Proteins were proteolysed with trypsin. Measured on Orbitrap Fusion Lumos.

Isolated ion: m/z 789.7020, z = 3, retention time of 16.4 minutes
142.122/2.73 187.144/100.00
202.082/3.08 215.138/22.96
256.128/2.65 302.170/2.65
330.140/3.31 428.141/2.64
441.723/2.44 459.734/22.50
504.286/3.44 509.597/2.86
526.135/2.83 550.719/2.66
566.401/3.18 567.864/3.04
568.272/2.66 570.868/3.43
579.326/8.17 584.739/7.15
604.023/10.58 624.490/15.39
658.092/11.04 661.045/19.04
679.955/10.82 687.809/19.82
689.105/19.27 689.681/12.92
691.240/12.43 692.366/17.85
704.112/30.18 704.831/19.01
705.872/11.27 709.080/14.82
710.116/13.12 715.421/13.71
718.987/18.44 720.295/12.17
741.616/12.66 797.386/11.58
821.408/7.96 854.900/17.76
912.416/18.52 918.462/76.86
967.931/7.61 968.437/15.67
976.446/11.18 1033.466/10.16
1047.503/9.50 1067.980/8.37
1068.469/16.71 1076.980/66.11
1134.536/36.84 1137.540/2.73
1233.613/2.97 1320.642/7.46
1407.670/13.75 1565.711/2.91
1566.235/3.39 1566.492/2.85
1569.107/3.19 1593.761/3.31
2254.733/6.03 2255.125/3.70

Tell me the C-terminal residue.
Lysine (K)

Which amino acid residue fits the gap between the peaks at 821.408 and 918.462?
Taking the difference yields 97.054, in agreement with proline (P), residue mass 97.053.

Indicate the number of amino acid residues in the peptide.
22 residues.

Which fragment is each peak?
[(504.29, "y4"), (692.37, "y6"), (821.41, "y7"), (918.46, "y8"), (459.73, "y8(2+)"), (1047.50, "y9"), (1134.54, "y10"), (1233.61, "y11"), (1320.64, "y12"), (1407.67, "y13"), (1593.76, "y15"), (797.39, "y15(2+)"), (854.90, "y16(2+)"), (912.42, "y17(2+)"), (976.45, "y18(2+)"), (1033.47, "y19(2+)"), (1076.98, "y20(2+)"), (215.14, "b2"), (302.17, "b3"), (967.93, "y18-NH3(2+)"), (1067.98, "y20-H2O(2+)"), (1068.47, "y20-NH3(2+)"), (187.14, "a2"), (202.08, "SN internal"), (330.14, "SNQ internal"), (968.44, "y18-NH3(2+) iso1")]

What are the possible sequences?
TISNQDDSVSSVSEPESTNSRK (0.99)

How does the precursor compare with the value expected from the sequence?
The error is +0.3 ppm, given a calculated m/z of 789.7017.

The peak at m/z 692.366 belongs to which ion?
The annotation at m/z 692.366 is y6, which stands for the last 6 residues (STNSRK), charge 1+.